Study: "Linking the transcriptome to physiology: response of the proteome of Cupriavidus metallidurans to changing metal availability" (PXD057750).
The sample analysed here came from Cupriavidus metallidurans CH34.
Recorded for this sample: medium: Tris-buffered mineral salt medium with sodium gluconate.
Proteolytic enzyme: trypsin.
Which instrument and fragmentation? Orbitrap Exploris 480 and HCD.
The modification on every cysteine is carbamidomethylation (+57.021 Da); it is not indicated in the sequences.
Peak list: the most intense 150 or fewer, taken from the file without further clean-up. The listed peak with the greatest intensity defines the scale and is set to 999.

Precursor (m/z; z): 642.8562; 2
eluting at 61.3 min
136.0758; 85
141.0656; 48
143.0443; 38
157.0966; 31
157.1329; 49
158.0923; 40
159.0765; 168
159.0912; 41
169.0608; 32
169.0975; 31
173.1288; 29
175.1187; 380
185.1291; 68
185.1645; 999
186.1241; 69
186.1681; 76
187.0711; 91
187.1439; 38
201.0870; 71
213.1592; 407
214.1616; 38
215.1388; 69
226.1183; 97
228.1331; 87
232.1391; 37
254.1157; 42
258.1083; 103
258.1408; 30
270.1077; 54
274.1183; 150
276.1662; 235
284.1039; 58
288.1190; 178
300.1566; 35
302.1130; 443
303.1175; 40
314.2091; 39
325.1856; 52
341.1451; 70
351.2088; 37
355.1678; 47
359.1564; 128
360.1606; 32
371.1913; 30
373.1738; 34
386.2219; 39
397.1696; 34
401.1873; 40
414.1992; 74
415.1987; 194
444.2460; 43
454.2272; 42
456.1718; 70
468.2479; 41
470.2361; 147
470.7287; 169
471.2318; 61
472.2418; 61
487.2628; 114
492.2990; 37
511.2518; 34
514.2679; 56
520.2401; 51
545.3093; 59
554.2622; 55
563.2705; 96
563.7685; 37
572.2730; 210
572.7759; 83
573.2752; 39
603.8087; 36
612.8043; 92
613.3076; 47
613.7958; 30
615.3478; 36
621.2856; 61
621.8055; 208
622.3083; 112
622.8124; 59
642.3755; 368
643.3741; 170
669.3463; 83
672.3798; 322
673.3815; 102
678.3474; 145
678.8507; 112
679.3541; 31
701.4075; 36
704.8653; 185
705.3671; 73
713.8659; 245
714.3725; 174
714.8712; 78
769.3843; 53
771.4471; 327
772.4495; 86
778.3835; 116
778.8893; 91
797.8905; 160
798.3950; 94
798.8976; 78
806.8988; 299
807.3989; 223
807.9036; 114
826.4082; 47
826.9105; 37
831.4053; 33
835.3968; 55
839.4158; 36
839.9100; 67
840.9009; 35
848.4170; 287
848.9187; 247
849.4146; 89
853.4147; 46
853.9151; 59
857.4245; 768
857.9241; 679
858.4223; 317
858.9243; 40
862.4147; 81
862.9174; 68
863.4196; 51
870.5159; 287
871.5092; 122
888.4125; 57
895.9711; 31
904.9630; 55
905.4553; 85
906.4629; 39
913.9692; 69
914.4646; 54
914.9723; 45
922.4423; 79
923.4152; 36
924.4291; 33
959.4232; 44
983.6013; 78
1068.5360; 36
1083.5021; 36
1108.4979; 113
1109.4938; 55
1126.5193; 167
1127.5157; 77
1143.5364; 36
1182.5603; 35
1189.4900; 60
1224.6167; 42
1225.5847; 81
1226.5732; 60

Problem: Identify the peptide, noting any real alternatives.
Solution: {"DWIVVGKPQSR": 0.99}

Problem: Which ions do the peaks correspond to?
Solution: 175.1187 y1, 487.2628 y4, 672.3798 y6, 771.4471 y7, 386.2219 y7(2+), 870.5159 y8, 983.6013 y9, 492.2990 y9(2+), 302.1130 b2, 415.1987 b3, 514.2679 b4, 158.0923 y1-NH3, 470.2361 y4-NH3, 284.1039 b2-H2O, 274.1183 a2, 159.0912 immonium W, 303.1175 b2 iso1, 673.3815 y6 iso1, 772.4495 y7 iso1

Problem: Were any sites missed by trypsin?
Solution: No, none.

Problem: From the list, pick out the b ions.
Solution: b2, b3 and b4.

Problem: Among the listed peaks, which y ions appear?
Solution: y1, y4, y6, y7, y8 and y9.

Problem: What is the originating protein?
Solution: Glutamate and aspartate transporter subunit periplasmic-binding component of ABC superfamily (gltI, Q1LRE1), residues 218 to 228.